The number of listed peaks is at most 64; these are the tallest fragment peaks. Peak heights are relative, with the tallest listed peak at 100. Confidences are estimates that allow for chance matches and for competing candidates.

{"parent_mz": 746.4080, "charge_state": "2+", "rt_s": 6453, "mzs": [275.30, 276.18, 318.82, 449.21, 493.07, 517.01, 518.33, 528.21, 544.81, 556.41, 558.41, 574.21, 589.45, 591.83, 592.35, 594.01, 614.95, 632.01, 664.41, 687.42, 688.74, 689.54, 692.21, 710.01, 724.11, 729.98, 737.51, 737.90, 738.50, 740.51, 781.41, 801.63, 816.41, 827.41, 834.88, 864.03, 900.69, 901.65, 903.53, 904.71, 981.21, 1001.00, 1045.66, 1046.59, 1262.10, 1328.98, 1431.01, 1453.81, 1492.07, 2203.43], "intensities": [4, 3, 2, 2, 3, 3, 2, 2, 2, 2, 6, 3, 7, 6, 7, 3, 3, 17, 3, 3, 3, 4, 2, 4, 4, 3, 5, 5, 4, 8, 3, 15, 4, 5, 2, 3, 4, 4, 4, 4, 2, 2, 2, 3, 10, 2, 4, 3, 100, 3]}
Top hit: TEFDVVLVAAGDKK, very strong
Modifications: none; Chemical formula: C67H110N16O22; Precursor error: +2.3 ppm; Explained intensity: 21%; Bonds covered: 7 of 13; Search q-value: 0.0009; Protein match: Large ribosomal subunit protein bL12 (rplL, A0A975B4V0); Position in protein: 57-70; Taxon: Desulfonema limicola
Peak assignments: 275.30 (y2), 518.33 (y5), 589.45 (y6), 801.63 (y8), 900.69 (y9), 1262.10 (y12), 592.35 (b5), 903.53 (b8), 1045.66 (b10), 574.21 (b5-H2O), 737.51 (prec-H2O++)

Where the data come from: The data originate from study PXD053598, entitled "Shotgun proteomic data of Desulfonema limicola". Taxon: Desulfonema limicola str. Jadebusen. Cell pellets lysed in urea/thiourea buffer, reduced, alkylated, trypsin in-solution digest; 1 µg peptides on nanoRSLC trap plus 25 cm C18 column, 240-min gradient, captive spray ESI positive, amaZon speed ETD ion trap, top-20 MS/MS. The sample: strain: Jadebusen; material: cells; extract: whole-cell urea/thiourea lysate, tryptic in-solution digest (shotgun). Proteins were subjected to digestion with trypsin. Instrument of acquisition: Bruker Daltonics amaZon series. Low-resolution MS/MS; allow 0.5 m/z on fragment masses.